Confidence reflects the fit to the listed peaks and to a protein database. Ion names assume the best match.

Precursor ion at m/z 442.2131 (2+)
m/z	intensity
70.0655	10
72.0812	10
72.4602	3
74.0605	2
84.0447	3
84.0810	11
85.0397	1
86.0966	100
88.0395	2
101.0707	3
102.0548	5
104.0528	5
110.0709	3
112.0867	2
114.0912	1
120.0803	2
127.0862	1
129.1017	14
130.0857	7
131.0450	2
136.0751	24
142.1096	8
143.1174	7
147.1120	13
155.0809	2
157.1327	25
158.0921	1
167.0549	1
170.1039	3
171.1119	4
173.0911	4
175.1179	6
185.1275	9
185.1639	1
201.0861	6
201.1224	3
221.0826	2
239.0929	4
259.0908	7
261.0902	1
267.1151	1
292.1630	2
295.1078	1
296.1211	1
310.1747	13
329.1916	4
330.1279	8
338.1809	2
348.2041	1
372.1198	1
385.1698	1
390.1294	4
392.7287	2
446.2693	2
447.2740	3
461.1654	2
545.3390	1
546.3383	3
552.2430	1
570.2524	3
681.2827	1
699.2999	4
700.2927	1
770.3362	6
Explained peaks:
147.1120	y_1 +K
310.1747	y_2 +Y
570.2524	y_4 +EM
699.2999	y_5 +E
770.3362	y_6 +A
185.1275	b_2 +LA
129.1017	y_1-H2O
130.0857	y_1-NH3
292.1630	y_2-H2O
552.2430	y_4-H2O
681.2827	y_5-H2O
157.1327	a_2
173.0911	AE-CO internal
201.0861	AE internal
259.0908	EE internal
261.0902	EM internal
267.1151	MY-CO internal
295.1078	MY internal
330.1279	AEE internal
372.1198	EEM-H2O internal
390.1294	EEM internal
461.1654	AEEM internal
84.0447	immonium E-H2O
84.0810	immonium K-NH3
86.0966	immonium L/I
102.0548	immonium E
104.0528	immonium M
136.0751	immonium Y
What it could be:
* LAEEMYK	confident
Elemental formula: C39H62N8O13S; Calculated mass: 882.4157 Da; Precursor error: -4.6 ppm; Intensity explained: 73%; Backbone bonds with an ion: 5 of 6; Protein's organism: Nitrospira moscoviensis; Observed mass: 882.412 Da

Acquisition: Taxonomy: Nitrospira moscoviensis. Experimental condition: run type: fraction series; strain: M-1; genome: NZ_CP011801.1; material: cells; medium: NOB mineral salts medium with nitrite; setting: membrane bioreactor, steady state; extract: soluble protein fraction, high pH reversed-phase fractionated; fraction: high pH fraction 2. The enzyme used for digestion was trypsin. The mass spectrometer used for acquisition was Q Exactive.